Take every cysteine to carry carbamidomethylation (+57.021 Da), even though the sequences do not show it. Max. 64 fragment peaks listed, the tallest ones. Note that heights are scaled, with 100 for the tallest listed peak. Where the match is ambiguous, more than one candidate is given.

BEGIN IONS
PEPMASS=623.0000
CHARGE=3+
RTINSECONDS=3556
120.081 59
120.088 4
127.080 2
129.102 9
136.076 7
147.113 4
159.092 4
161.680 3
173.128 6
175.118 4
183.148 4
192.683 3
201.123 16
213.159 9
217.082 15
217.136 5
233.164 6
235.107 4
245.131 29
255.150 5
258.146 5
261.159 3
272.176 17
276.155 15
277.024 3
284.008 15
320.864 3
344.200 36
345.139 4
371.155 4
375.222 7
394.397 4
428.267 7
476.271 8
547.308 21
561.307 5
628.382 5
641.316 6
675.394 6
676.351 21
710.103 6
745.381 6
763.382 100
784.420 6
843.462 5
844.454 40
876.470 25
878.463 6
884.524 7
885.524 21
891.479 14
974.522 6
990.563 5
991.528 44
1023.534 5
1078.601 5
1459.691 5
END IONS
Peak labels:
y1	147.113
y2	276.155
y3	375.222
y4	476.271
y5	547.308
y6	676.351
y7	763.382
y8	876.470
y9	1023.534
b3	428.267
b5	628.382
b7	844.454
b8	991.528
y1-18	129.102
y2-18	258.146
internal IS-28	173.128
internal IS	201.123
internal TN[Deamidated]	217.082
internal FI-28	233.164
internal FI	261.159
immonium F	120.081
immonium W	159.092
Match: KWISLTN[Deamidated]FISEATVEK (almost certain, 99%)
PTMs: deamidation on N7; Share of listed intensity explained: 61%; Backbone bonds with an ion: 11 of 15; Source protein: Protein AAR2 homolog (AAR2, Q9Y312); Species: Homo sapiens; Precursor neutral mass: 1865.978 Da

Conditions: Organism(s): Homo sapiens. Peptides were produced with trypsin as the protease. Acquired with HCD fragmentation.